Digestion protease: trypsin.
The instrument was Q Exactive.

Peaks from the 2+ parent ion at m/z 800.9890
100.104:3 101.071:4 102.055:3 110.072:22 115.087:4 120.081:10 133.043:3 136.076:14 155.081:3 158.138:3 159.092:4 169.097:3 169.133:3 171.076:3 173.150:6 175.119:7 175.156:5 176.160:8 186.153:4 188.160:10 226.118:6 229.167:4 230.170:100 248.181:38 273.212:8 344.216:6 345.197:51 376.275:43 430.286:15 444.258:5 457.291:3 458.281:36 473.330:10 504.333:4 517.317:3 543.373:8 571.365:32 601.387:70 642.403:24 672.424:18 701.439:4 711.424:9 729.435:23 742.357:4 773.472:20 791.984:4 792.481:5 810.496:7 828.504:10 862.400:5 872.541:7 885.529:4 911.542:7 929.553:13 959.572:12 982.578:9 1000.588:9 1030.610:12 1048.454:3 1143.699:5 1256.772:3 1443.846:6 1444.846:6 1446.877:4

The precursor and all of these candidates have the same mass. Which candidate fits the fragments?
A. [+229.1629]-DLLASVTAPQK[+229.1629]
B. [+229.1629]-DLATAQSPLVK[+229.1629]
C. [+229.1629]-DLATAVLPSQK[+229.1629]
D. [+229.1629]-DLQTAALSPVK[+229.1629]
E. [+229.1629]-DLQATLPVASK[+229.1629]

The answer is A.

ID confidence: 99%
Peaks accounted for: Imm-Q 101.071 | int(AP) 169.097 | int(PQ) 226.118 | whole tag 230.170 | b1+ 345.197 | y1+ 376.275 | a2+ 430.286 | b2+ 458.281 | y2+ 504.333 | a3+ 543.373 | b3+ 571.365 | y3+ 601.387 | b4+ 642.403 | y4+ 672.424 | a5+ 701.439 | b5-H2O+ 711.424 | b5+ 729.435 | y5+ 773.472 | parent-H2O++ 791.984 | parent-NH3++ 792.481 | b6-H2O+ 810.496 | b6+ 828.504 | y6+ 872.541 | b7-H2O+ 911.542 | b7+ 929.553 | y7+ 959.572 | b8-H2O+ 982.578 | b8+ 1000.588 | y8+ 1030.610 | y9+ 1143.699 | y10+ 1256.772